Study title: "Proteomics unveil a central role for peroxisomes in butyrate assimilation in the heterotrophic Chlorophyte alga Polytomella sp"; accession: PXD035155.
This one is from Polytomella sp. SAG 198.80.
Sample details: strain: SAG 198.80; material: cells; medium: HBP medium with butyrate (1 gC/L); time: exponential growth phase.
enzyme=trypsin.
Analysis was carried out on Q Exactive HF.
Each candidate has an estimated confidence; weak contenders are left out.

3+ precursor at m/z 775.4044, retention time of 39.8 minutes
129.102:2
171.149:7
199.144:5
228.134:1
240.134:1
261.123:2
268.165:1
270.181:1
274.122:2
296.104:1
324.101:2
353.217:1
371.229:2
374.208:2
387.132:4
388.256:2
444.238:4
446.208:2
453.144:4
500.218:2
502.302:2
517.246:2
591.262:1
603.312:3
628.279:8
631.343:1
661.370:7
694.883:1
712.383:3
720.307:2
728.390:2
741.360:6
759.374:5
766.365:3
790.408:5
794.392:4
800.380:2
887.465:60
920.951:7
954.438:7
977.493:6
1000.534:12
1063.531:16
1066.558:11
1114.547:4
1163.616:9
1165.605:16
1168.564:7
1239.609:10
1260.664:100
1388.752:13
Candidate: VVATLC(+57.02)YEKPYLPEC(+57.02)LQLK
Conf.: high
Chemical formula: C106H170N24O30S2
Error: -1.8 ppm
Share of listed intensity explained: 74%
Measured neutral mass: 2323.191 Da
Ion assignments: 129.102 y1-H2O, 171.149 a2, 199.144 b2, 261.123 PY internal, 270.181 b3, 274.122 LC(+57.02) internal, 296.104 C(+57.02)Y-CO internal, 324.101 C(+57.02)Y internal, 353.217 b4-H2O, 371.229 b4, 374.208 PYL internal, 387.132 PEC(+57.02) internal, 388.256 y3, 444.238 y7(2+), 446.208 ATLC(+57.02) internal, 453.144 C(+57.02)YE internal, 500.218 LPEC(+57.02) internal, 502.302 KPYL internal, 628.279 PEC(+57.02)LQ internal, 661.370 y5, 694.883 y11(2+), 741.360 PEC(+57.02)LQL internal, 790.408 y6, 887.465 y7, 920.951 y14(2+), 977.493 y15(2+), 1063.531 y17(2+), 1163.616 y9, 1260.664 y10, 1388.752 y11